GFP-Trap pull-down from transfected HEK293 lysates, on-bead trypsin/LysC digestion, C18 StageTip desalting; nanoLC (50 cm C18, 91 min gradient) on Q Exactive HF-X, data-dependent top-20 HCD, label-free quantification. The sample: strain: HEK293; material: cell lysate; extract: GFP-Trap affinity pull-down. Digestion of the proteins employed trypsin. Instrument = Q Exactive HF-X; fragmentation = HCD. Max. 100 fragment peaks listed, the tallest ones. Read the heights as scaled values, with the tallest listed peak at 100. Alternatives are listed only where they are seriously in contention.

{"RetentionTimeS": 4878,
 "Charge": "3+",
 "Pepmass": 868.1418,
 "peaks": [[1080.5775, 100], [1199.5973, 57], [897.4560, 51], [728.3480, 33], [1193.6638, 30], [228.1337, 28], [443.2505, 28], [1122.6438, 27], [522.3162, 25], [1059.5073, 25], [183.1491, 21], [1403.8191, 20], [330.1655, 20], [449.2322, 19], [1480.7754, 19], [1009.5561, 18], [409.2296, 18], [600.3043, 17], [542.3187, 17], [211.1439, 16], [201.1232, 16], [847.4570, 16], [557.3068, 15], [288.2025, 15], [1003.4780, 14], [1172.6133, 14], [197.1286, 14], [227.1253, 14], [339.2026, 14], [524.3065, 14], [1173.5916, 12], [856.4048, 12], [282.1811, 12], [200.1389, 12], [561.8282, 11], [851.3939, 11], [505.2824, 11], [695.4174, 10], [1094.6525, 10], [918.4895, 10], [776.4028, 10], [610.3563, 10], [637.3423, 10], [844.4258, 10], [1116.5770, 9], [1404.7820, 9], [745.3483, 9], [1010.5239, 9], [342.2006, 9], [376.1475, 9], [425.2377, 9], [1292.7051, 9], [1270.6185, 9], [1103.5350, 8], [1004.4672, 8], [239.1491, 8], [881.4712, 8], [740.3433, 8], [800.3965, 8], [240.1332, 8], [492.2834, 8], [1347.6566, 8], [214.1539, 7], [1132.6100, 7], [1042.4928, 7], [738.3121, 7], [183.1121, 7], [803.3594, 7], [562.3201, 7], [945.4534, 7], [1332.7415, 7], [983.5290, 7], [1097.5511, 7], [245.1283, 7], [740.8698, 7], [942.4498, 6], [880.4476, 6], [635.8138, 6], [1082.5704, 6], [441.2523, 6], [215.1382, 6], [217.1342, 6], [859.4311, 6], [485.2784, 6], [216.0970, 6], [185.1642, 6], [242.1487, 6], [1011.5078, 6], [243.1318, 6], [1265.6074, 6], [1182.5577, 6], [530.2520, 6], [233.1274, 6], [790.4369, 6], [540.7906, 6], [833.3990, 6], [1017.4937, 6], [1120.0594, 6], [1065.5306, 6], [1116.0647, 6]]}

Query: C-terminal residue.
Arginine, R.

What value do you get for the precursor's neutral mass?
The expression (m/z − 1.00728) × 3 evaluates to 2601.404 Da.

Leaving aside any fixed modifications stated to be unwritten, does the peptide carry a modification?
None.

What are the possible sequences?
{"ASRPGLLWQLPLAPVFQPTSHMR": "almost certain, 99%"}

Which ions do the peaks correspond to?
1199.5973 → y(10)
728.3480 → y(6)
1122.6438 → b(10)
1403.8191 → b(13)
1480.7754 → y(13)
1009.5561 → b(9)
600.3043 → y(10)^2
1003.4780 → y(8)
339.2026 → b(7)-H2O^2
856.4048 → y(7)
282.1811 → int PLA
561.8282 → b(10)^2
505.2824 → b(9)^2
695.4174 → b(7)
1094.6525 → a(10)
610.3563 → b(11)^2
1270.6185 → y(11)
635.8138 → y(11)^2
441.2523 → b(8)^2
1182.5577 → y(10)-NH3
530.2520 → y(4)
Likely also present: KQPFEDVTNPLQIMYSVSQGHRPVINEESLPYDIPHR (5+, m/z 867.64): y(3) 409.2296, y(4) 522.3162, y(5) 637.3423, b(6) 745.3483, b(7) 844.4258, y(7) 897.4560, b(9) 1059.5073